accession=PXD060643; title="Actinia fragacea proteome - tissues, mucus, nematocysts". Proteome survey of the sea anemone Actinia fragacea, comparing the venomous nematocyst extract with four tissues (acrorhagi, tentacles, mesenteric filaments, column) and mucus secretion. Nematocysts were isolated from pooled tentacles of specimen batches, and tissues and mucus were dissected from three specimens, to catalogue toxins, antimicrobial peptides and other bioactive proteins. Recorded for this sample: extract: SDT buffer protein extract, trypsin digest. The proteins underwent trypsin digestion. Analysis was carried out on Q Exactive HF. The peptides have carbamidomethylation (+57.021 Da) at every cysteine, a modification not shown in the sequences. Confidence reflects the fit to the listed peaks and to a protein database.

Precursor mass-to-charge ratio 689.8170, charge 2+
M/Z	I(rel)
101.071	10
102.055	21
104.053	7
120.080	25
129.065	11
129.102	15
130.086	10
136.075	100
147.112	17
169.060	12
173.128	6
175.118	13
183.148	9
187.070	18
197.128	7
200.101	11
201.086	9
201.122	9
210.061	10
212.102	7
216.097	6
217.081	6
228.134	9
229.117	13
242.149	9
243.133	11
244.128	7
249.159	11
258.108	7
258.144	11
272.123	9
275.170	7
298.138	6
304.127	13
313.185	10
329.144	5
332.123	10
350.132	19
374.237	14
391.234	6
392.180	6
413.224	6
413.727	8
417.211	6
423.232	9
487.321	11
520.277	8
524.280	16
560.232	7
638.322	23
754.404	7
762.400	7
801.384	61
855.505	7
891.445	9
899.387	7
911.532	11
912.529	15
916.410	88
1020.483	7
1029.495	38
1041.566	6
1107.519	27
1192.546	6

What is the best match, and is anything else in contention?
EGYLDYNTFTR
ID confidence: 0.99

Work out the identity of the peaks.
a1 at 102.055; F immonium at 120.080; Y immonium at 136.075; b2-H2O at 169.060; y1 at 175.118; b2 at 187.070; LD-CO internal at 201.122; NT internal at 216.097; LD internal at 229.117; b3-H2O at 332.123; b3 at 350.132; YLD internal at 392.180; y3 at 423.232; y4 at 524.280; b5-H2O at 560.232; y5 at 638.322; y6 at 801.384; y7-NH3 at 899.387; y7 at 916.410; y8 at 1029.495; y9 at 1192.546
Looks chimeric with: QALLAGAEAAGAEGGPNVIVQK/3 at m/z 688.71, with y1 at 147.112; b2 at 200.101; y2 at 275.170; b3 at 313.185; y3 at 374.237; y4 at 487.321; b8 at 754.404